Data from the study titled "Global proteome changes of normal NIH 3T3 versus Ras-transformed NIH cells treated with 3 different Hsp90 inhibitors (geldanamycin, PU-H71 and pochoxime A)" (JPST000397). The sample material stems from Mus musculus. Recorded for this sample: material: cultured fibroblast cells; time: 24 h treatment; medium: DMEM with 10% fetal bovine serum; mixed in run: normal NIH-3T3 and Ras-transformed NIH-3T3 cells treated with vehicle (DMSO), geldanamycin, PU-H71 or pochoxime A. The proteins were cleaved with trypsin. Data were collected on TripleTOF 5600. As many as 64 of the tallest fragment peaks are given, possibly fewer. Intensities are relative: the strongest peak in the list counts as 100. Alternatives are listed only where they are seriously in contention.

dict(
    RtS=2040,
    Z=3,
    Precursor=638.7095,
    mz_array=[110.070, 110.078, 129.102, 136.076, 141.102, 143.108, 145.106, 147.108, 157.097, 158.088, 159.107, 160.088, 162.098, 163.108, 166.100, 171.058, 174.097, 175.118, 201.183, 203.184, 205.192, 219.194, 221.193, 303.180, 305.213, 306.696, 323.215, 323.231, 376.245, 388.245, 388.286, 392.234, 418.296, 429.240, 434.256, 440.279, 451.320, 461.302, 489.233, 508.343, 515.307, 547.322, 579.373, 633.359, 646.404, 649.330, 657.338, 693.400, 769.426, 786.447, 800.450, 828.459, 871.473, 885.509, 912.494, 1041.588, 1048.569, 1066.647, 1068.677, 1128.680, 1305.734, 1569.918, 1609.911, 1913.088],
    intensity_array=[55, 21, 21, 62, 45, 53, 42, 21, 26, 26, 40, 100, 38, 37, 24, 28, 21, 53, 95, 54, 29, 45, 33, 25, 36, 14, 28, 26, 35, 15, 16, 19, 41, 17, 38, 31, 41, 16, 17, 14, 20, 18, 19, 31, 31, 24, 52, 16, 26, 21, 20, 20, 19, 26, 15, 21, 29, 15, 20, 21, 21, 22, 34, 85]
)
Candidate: [iTRAQ8plex]-EK[iTRAQ8plex]YVQELAAVR
Match probability: 99%
Also possible: none found
Modified residues: an iTRAQ 8-plex tag on the N-terminus and an iTRAQ 8-plex tag on K2 | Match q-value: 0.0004 | Source protein: Nuclear mitotic apparatus protein 1 (Numa1, E9Q7G0) | Position in protein: 1470-1480 | Organism: Mus musculus
Fragment ions: 136.076 = imm(Y), 175.118 = y1, 305.213 = intact tag, 434.256 = b1, 515.307 = b3(2+), 693.400 = b6(2+), 769.426 = y7-NH3, 786.447 = y7, 885.509 = y8, 1048.569 = y9, 1128.680 = b4, 1569.918 = b8